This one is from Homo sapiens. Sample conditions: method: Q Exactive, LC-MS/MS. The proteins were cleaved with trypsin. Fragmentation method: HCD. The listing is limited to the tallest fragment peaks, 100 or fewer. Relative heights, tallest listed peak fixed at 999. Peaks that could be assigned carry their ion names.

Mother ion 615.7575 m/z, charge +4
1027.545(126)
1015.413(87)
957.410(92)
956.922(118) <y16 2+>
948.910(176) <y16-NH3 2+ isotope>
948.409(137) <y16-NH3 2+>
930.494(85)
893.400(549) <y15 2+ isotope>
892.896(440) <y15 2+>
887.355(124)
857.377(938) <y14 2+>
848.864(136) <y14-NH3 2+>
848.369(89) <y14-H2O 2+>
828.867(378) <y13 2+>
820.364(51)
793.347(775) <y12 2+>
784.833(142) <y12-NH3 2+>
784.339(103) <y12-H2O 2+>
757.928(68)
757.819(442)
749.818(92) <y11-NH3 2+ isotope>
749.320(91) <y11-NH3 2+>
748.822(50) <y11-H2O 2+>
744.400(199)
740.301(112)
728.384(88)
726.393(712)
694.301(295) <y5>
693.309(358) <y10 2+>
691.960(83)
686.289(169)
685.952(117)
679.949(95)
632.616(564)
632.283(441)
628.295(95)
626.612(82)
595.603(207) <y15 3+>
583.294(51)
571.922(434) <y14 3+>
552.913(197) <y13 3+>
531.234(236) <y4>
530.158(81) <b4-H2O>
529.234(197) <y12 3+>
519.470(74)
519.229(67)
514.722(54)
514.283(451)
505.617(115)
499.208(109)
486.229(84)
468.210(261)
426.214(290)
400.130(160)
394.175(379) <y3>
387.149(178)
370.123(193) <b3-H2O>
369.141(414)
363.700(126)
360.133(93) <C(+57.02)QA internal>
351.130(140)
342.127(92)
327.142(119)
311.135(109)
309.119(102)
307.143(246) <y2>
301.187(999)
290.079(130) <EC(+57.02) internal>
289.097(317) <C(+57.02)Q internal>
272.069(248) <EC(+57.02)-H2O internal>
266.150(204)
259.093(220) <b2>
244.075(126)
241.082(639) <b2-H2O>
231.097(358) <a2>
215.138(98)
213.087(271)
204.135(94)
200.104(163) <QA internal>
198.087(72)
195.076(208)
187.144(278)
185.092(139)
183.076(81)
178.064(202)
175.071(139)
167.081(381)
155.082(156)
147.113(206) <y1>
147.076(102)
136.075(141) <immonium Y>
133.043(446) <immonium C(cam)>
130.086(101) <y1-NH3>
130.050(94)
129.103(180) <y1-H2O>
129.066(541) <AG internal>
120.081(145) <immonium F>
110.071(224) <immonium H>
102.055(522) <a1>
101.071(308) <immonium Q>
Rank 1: EEEC(+57.02)QAGAAEMREQFYHSC(+57.02)K - 0.99
Modified residues: carbamidomethylation on C4 and carbamidomethylation on C19
Matched intensity: 53%
From protein: CDK5 regulatory subunit-associated protein 3 (CDK5RAP3, Q96JB5)
Taxon: Homo sapiens